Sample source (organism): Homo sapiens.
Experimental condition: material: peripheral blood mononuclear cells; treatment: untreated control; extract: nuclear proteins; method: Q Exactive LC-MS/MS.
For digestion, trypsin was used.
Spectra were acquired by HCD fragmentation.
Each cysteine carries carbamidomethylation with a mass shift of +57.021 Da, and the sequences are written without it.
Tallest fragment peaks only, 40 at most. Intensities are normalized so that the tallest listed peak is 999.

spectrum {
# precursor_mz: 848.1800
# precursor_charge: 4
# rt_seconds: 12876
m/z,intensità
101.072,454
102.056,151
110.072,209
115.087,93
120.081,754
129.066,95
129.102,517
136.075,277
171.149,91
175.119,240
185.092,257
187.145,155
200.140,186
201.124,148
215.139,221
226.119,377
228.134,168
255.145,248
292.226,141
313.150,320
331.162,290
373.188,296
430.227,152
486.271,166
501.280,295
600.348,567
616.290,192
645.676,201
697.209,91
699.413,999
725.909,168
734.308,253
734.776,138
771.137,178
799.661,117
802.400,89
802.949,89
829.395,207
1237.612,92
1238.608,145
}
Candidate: TTQVPQFILDDFIQNDRAAECNIVVTQPR picked at isotope +1 (high, 90%)
Elemental formula: C147H234N42O48S
Monoisotopic mass: 3387.6881 Da
Matched intensity: 63%
Cleavages seen: 7 of 28
Species: Homo sapiens
Assignments: y1 (175.119); y4 (501.280); y5 (600.348); y6 (699.413); y21 2+ (1237.612); b3 (331.162); b4 (430.227); y2-NH3 (255.145); b2-H2O (185.092); b3-H2O (313.150); internal QV-CO (200.140); internal VT (201.124); internal PQ (226.119); internal QV (228.134); internal PQF (373.188); internal PQFI (486.271); immonium Q (101.072); immonium E (102.056); immonium F (120.081)